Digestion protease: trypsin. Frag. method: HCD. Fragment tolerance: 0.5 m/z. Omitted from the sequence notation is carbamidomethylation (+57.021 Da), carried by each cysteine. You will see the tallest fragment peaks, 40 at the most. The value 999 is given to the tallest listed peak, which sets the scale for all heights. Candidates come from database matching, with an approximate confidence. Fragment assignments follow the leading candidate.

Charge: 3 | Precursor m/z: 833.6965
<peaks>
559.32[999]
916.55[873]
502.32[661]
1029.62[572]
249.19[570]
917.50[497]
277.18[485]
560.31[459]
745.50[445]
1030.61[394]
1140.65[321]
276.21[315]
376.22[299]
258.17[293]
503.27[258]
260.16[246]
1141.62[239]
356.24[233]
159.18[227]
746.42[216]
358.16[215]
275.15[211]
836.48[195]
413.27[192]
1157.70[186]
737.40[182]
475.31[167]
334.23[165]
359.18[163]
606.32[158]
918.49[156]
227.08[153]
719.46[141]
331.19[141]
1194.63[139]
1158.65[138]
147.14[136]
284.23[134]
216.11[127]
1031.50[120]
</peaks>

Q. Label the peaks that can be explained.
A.
147.14	y1
276.21	y2
502.32	y4
559.32	y5
745.50	y6
916.55	y8
1029.62	y9
1157.70	y10
277.18	b2
334.23	b3
737.40	b7
836.48	b8
606.32	b11++
258.17	y2-H2O
1140.65	y10-NH3
719.46	b7-H2O
249.19	a2
159.18	immonium W
503.27	y4 M+1
560.31	y5 M+1
746.42	y6 M+1
917.50	y8 M+1
1030.61	y9 M+1
1141.62	y10-NH3 M+1
1158.65	y10 M+1

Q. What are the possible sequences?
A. FEGSGCVVCNTMQLGNWGPEEK, 0.99

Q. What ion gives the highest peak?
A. For m/z 559.32, the assignment is y5: the last 5 residues (GPEEK), charge 1+.

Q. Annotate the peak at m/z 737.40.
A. m/z: 737.40 | Ion: b7 | Description: the first 7 residues (FEGSGCV), charge 1+